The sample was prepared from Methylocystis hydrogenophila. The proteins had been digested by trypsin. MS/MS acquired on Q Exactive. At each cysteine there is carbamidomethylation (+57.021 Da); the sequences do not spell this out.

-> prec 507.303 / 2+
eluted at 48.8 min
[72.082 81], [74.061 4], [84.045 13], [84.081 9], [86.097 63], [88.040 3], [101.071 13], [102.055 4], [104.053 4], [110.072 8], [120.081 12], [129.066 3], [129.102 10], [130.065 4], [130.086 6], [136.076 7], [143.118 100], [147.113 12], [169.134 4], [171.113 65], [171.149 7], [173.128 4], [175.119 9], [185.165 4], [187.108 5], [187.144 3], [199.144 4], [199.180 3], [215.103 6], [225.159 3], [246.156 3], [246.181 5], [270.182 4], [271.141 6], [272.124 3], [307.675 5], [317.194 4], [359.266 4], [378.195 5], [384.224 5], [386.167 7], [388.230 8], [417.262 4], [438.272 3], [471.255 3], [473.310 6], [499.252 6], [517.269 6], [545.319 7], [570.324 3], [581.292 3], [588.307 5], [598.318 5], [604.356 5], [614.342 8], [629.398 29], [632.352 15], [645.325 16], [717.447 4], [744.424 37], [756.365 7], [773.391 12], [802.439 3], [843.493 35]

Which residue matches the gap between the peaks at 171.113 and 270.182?
The spacing comes out at 99.069. That corresponds to valine (V), residue mass 99.068.

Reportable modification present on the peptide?
No.

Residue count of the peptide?
Number of residues: 10.

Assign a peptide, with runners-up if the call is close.
AVVDGVNIVK
Confidence: confident

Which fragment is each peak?
147.113 -> y1 +K | 246.181 -> y2 +V | 359.266 -> y3 +I | 473.310 -> y4 +N | 629.398 -> y6 +GV | 744.424 -> y7 +D | 843.493 -> y8 +V | 171.113 -> b2 +AV | 270.182 -> b3 +V | 129.102 -> y1-H2O | 130.086 -> y1-NH3 | 143.118 -> a2 | 171.149 -> int(VV-CO) | 187.108 -> int(VD-CO) | 199.144 -> int(VV) | 215.103 -> int(VD) | 271.141 -> int(GVN) | 272.124 -> int(VDG) | 384.224 -> int(GVNI) | 386.167 -> int(DGVN) | 72.082 -> immonium V | 84.081 -> immonium K-NH3 | 86.097 -> immonium L/I | 88.040 -> immonium D

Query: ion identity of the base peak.
m/z 143.118: a2, the first 2 residues (AV), charge 1+, minus CO.

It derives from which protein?
Large ribosomal subunit protein uL24 (rplX, A0A3G8M8T9, Methylocystis rosea), residues 35 to 44.

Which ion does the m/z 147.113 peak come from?
m/z 147.113 represents y1, namely the last residue (K), charge 1+.